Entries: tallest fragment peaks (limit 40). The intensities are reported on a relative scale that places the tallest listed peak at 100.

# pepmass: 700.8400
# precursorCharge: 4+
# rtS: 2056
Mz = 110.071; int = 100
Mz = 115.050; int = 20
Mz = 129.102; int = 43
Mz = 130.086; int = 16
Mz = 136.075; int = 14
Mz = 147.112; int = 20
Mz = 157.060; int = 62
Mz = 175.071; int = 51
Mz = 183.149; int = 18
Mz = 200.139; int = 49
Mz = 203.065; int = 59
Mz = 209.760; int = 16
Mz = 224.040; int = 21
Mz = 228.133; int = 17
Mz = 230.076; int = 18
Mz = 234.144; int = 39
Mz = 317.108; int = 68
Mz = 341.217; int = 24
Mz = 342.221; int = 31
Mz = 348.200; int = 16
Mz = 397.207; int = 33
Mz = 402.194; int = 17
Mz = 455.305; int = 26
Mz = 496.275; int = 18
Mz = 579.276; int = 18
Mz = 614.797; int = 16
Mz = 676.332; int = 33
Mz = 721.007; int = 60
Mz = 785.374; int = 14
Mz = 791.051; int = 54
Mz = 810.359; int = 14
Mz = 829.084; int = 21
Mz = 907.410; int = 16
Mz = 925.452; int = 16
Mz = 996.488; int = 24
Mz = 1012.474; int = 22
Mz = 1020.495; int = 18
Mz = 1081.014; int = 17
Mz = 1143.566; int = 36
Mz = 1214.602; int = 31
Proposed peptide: SDNLPLHENGMQIHAFAGDKEVYSK
Est. probability: 0.99
PTMs: none
Precursor mass error: +0.8 ppm
Explained intensity: 71%
Residues the ladder does not order: S1-D2, P5-L6, E8-I13, G18-E21
Ion assignments:
ion	m/z
y1	147.112
y2	234.144
y3	397.207
y4	496.275
y8	925.452
y9	996.488
y10	1143.566
y11	1214.602
y12^2	676.332
y18^2	1012.474
y19^2	1081.014
y19^3	721.007
y21^3	791.051
b2	203.065
b3	317.108
y1-H2O	129.102
y1-NH3	130.086
a2	175.071
internal NL-CO	200.139
internal NL	228.133
internal DN	230.076
internal PLH	348.200
imm H	110.071
imm Y	136.075

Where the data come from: Protease: trypsin. Acquisition was done on Q Exactive HF.